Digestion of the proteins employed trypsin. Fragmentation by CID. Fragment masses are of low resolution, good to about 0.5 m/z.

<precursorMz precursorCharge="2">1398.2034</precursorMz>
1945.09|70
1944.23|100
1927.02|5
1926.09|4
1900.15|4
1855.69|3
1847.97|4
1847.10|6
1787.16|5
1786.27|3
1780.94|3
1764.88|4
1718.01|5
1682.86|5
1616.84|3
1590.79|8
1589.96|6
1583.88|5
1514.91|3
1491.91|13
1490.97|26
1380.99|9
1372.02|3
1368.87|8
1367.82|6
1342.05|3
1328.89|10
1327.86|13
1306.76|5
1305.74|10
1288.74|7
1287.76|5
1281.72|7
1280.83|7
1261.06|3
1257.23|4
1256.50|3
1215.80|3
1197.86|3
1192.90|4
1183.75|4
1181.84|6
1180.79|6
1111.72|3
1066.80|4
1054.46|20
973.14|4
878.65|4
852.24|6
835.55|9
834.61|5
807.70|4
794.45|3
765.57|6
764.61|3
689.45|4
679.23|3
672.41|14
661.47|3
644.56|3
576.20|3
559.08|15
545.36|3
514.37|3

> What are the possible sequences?
#1 QGNIYIYPEQVYFNSTLYGDLGLK (confident, 99%)

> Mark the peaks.
545.36 [y5], 765.57 [y7], 878.65 [y8], 1066.80 [y10], 1180.79 [y11], 1327.86 [y12], 1490.97 [y13], 1589.96 [y14], 1718.01 [y15], 1847.10 [y16], 1944.23 [y17], 1054.46 [y18++], 689.45 [b6], 1305.74 [b11], 1926.09 [y17-H2O], 1927.02 [y17-NH3], 672.41 [b6-NH3], 834.61 [b7-H2O], 835.55 [b7-NH3], 1287.76 [b11-H2O], 1288.74 [b11-NH3], 1900.15 [b16-H2O], 661.47 [a6], 1306.76 [b11 isotope], 1328.89 [y12 isotope], 1491.91 [y13 isotope], 1590.79 [y14 isotope], 1847.97 [y16 isotope], 1945.09 [y17 isotope]

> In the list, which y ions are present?
y5, y7, y8, y10, y11, y12, y13, y14, y15, y16, y17 and y18.

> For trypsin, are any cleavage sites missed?
No missed cleavages.

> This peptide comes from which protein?
Iron-uptake system-binding protein (feuA, P40409), residues 200 to 223.

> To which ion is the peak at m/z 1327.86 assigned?
The signal at m/z 1327.86 is annotated y12: the last 12 residues (FNSTLYGDLGLK), charge 1+.